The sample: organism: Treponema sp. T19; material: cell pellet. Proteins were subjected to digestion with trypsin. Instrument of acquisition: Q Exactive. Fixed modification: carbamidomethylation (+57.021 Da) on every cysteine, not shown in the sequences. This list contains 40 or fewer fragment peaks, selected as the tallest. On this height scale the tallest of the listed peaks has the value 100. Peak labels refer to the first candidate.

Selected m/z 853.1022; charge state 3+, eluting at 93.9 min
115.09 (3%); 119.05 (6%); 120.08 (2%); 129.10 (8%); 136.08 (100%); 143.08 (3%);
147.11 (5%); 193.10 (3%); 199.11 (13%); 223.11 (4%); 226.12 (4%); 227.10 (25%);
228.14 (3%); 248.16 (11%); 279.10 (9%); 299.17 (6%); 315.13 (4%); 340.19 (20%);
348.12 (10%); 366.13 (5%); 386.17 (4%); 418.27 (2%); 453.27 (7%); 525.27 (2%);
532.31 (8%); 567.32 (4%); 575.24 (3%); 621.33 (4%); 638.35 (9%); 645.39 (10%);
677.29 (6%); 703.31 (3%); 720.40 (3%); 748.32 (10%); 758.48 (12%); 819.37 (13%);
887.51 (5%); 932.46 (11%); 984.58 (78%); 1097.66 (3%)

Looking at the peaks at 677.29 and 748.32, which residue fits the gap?
Subtraction gives 71.03, which matches the residue mass of alanine (A) (71.04).

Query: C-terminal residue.
It is lysine (K).

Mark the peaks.
ion	m/z
a(2)	115.09
y(1)-H2O	129.10
Y immonium	136.08
b(2)	143.08
y(1)	147.11
int. PE-CO	199.11
int. PE	227.10
int. LN	228.14
y(2)	248.16
int. YD	279.10
int. LNA	299.17
int. ADQ	315.13
int. LPE	340.19
int. YDS-H2O	348.12
int. YDS	366.13
int. ADQA	386.17
y(4)	418.27
int. LPEI	453.27
y(5)	532.31
int. PEILN	567.32
int. PEILNA	638.35
y(6)	645.39
b(7)	677.29
b(8)	748.32
y(7)	758.48
b(9)	819.37
y(8)	887.51
b(10)	932.46
y(9)	984.58
y(10)	1097.66

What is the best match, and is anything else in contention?
AAGYADQAAIYDSYLPEILNAVTK
Conf.: very high, 99%
Also possible: none